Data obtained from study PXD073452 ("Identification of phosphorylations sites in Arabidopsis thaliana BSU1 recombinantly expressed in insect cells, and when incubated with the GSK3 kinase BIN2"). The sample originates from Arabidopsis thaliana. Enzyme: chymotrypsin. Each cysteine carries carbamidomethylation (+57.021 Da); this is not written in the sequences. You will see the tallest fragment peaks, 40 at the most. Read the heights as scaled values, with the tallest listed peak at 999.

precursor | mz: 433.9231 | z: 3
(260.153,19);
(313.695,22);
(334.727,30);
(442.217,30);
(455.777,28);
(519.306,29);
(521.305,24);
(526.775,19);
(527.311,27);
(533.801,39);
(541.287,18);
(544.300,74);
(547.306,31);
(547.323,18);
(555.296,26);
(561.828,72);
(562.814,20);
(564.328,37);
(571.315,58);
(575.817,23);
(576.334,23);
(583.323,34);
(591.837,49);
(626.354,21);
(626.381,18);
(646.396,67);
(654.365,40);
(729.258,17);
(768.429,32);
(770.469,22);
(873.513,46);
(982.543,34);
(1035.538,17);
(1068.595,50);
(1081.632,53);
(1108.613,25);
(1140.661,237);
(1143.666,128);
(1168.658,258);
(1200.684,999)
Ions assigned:
* 541.29 = b6
* 547.32 = y5
* 575.82 = b12-H2O 2+
* 591.84 = y12-H2O 2+
* 626.38 = a7
* 646.40 = y6
* 654.37 = b7
* 873.51 = y9
* 1081.63 = b11
* 1140.66 = a12
* 1143.67 = y11
* 1168.66 = b12
* 1200.68 = y12
Best match: VGNRGGLVRTASL
Estimated confidence: confident, 99%
Modified residues: none | Elemental formula: C54H98N20O17 | Monoisotopic mass: 1298.7419 Da | Precursor error: +4.3 ppm | Matched intensity: 69% | Backbone bonds with an ion: 8 of 12 | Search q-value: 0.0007 | Neutral mass: 1298.747 Da